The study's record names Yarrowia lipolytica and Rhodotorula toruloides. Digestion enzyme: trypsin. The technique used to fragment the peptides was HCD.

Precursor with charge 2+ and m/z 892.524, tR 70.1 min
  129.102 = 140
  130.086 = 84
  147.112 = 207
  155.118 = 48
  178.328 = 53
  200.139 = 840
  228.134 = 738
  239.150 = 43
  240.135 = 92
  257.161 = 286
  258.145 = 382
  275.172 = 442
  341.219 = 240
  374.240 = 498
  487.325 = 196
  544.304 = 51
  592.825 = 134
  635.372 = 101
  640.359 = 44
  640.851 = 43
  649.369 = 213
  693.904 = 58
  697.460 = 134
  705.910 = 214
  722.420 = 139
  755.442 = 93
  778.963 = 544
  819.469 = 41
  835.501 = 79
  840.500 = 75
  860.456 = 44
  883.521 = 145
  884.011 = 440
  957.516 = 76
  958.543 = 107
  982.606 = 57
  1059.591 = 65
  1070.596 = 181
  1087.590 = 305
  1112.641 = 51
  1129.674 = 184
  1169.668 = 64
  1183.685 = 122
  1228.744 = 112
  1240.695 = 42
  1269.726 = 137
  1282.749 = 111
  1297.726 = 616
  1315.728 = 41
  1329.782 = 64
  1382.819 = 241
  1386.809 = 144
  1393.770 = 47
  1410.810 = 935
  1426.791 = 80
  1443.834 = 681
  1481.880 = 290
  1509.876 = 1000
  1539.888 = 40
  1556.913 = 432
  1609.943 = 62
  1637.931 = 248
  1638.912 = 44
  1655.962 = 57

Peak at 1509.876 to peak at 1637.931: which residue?
They sit 128.055 apart, and that matches glutamine (Q) (residue mass 128.059).

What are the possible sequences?
NILGGTVFREPIIVQK
Confidence in the match: 99%

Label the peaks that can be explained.
1509.876 -> b14, 1410.810 -> b13, 200.139 -> a2, 228.134 -> b2, 1443.834 -> y13, 1297.726 -> b12, 778.963 -> y14++, 374.240 -> y3, 275.172 -> y2, 884.011 -> precursor-NH3++, 1556.913 -> y14, 258.145 -> y2-NH3, 1087.590 -> b10, 1481.880 -> a14, 257.161 -> y2-H2O, 1637.931 -> b15, 1382.819 -> a13, 341.219 -> b3, 705.910 -> b13++, 649.369 -> b12++, 147.112 -> y1, 487.325 -> y4, 1129.674 -> y9, 883.521 -> precursor-H2O++, 1386.809 -> y12, 129.102 -> y1-H2O, 722.420 -> y13++, 1269.726 -> a12, 592.825 -> b11++, 697.460 -> y6, 1228.744 -> y10, 958.543 -> b9, 755.442 -> b14++, 130.086 -> y1-NH3, 1426.791 -> y13-NH3, 835.501 -> y15++, 1059.591 -> a10, 1329.782 -> y11, 1609.943 -> a15, 693.904 -> y12++, 982.606 -> y8, 1112.641 -> y9-NH3, 544.304 -> b10++, 1393.770 -> b13-NH3, 640.359 -> b12-H2O++, 640.851 -> b12-NH3++, 819.469 -> b15++, 1539.888 -> y14-NH3

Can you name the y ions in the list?
y1, y2, y3, y4, y6, y8, y9, y10, y11, y12, y13, y14 and y15.